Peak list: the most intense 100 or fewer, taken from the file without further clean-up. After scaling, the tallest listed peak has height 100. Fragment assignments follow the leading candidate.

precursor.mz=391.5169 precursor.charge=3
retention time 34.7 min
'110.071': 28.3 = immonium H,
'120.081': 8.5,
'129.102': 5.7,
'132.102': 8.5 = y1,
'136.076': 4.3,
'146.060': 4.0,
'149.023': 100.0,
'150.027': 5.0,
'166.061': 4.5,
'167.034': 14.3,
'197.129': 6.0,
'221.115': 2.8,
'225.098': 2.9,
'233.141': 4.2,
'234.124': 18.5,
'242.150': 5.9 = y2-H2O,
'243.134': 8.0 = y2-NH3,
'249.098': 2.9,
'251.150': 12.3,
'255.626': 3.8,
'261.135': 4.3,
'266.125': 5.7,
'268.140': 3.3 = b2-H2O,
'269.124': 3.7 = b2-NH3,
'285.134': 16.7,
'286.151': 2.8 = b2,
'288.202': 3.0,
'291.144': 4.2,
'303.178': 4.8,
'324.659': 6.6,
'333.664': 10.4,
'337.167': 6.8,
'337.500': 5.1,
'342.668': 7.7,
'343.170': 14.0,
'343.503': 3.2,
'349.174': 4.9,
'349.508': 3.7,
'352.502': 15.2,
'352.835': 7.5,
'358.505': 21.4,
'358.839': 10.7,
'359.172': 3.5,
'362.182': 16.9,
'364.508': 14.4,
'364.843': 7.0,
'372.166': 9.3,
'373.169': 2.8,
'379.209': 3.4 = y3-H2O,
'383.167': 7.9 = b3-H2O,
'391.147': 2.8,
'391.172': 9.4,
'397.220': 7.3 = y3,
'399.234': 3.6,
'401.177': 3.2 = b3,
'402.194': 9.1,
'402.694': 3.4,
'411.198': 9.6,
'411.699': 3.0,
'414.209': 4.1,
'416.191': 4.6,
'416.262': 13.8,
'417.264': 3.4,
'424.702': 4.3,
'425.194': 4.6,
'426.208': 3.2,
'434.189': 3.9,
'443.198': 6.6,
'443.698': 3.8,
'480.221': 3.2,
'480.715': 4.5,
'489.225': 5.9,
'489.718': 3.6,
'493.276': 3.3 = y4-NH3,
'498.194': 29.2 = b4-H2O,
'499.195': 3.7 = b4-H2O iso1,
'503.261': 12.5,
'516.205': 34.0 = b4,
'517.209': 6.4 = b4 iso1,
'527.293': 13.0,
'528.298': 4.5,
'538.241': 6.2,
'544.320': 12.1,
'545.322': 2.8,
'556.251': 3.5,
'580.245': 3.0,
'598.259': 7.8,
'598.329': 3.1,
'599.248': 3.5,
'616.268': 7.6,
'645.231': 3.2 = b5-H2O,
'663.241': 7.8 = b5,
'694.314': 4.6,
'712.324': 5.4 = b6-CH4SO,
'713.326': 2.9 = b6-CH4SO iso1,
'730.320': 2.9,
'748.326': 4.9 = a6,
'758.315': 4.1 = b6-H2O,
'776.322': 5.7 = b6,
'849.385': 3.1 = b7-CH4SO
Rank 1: ERDDM(ox)IHQL
Certainty: confident, 99%
Mods: oxidation on M5 | Molecular formula: C47H77N15O18S | Calculated monoisotopic mass: 1171.5292 Da | Cleavages seen: 6 of 8 | Taxon: Homo sapiens | Precursor neutral mass: 1171.529 Da
Apparently also in the isolation window: FHSPSAQQRL/3 at m/z 390.87, with 285.134 [b2], 288.202 [y2], 372.166 [b3], 416.262 [y3], 544.320 [y4], 556.251 [b5]

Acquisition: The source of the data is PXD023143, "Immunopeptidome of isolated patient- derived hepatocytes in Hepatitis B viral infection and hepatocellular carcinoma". The biological source of the sample is Homo sapiens. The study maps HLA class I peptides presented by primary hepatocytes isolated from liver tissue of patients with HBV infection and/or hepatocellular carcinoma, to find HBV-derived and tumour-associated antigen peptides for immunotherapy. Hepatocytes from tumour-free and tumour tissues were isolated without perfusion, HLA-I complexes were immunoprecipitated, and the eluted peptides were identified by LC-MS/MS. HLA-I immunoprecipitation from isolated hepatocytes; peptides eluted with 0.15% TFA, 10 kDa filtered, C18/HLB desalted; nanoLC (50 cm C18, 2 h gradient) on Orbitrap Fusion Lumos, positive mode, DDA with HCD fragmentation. Sample details: extract: HLA-I bound peptides (immunoprecipitation). These are peptides measured without any protease digest. Fragment spectra were generated by HCD and measured on Orbitrap Fusion Lumos.